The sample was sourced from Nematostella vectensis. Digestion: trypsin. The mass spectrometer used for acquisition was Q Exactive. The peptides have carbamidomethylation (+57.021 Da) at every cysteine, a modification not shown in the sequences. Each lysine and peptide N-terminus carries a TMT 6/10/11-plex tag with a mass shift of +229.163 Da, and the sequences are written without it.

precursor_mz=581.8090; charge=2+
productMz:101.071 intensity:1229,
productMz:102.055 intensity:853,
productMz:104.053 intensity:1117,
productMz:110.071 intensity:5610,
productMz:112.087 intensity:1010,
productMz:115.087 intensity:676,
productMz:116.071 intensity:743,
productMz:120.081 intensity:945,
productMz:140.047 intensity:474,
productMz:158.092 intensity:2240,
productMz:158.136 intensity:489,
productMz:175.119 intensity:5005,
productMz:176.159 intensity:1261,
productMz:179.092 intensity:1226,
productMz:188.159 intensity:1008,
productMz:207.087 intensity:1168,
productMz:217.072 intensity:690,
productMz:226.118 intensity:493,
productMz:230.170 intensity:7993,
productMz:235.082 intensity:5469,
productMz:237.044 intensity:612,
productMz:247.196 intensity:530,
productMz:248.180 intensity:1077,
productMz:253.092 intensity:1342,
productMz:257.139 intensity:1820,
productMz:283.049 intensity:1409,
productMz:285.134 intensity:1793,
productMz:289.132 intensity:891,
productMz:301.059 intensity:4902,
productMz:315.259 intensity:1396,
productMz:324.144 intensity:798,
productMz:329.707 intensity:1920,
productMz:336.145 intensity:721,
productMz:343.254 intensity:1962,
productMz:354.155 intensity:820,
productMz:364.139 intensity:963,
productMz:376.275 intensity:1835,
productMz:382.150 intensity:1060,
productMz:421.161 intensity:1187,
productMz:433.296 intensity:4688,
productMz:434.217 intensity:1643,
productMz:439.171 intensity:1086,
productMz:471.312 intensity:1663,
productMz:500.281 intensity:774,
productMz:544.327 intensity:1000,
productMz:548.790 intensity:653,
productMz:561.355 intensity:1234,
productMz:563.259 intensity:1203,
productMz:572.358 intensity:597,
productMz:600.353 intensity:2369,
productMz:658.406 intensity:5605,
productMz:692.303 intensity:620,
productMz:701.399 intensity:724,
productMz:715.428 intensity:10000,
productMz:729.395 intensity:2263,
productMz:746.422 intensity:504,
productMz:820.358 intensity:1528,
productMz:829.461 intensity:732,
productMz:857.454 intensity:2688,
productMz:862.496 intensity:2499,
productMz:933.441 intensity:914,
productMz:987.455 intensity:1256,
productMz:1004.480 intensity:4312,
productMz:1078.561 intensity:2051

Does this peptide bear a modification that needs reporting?
The answer is no.

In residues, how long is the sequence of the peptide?
7 residues.

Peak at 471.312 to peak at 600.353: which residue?
Spacing 129.041 -> glutamate (E), residue mass 129.043.

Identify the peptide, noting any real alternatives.
LQEEQMR (99%)

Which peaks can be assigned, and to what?
- tag ion, 230.170
- y1, 175.119
- b5, 857.454
- b3, 600.353
- b4, 729.395
- y1-NH3, 158.092
- b1, 343.254
- b2, 471.312
- y3, 434.217
- y6, 820.358
- a1, 315.259
- Imm-Q, 101.071
- y4, 563.259
- Imm-M, 104.053
- Imm-R-NH3, 112.087
- y2-NH3, 289.132
- Imm-E, 102.055
- a5, 829.461
- a4, 701.399
- y5, 692.303
- a3, 572.358